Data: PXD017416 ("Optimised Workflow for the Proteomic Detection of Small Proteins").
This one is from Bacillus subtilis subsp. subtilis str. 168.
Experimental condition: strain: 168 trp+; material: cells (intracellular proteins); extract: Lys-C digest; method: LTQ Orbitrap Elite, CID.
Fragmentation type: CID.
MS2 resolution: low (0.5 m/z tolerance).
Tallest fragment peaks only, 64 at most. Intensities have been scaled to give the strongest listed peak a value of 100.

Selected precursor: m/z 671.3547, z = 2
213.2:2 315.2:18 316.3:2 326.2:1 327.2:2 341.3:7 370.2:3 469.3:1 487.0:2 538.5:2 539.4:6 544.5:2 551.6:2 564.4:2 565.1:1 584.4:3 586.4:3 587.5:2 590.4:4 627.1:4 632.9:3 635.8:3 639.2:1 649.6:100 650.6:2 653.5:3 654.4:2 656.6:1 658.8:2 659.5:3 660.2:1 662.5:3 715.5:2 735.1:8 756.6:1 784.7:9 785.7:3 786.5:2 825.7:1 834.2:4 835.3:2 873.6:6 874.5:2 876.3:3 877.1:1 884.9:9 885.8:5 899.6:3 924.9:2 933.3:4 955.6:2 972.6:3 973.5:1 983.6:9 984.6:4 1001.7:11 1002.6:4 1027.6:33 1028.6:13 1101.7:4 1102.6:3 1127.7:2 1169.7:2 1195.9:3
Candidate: [Delta:H(2)C(2)]-TIEVSAERDPAK, probability 85%
Modifications: an acetaldehyde adduct on the N-terminus | Calculated mass: 1340.6936 Da | Explained intensity: 27% | Bond coverage: 5 of 11 | Protein: Glyceraldehyde-3-phosphate dehydrogenase 1 (gapA, P09124) | Observed mass: 1340.695 Da | Order not fixed by the main ion series: T1-I2, S5-E7, R8-D9, P10-K12
Peak annotations: y(3) 315.2; y(5) 586.4; y(8) 873.6; y(9) 972.6; y(10) 1101.7; b(3) 370.2; b(9) 1027.6; b(5)-H2O 538.5; a(2) 213.2; precursor-H2O 2+ 662.5; y(5) M+1 587.5; y(8) M+1 874.5; y(9) M+1 973.5; b(9) M+1 1028.6; y(10) M+1 1102.6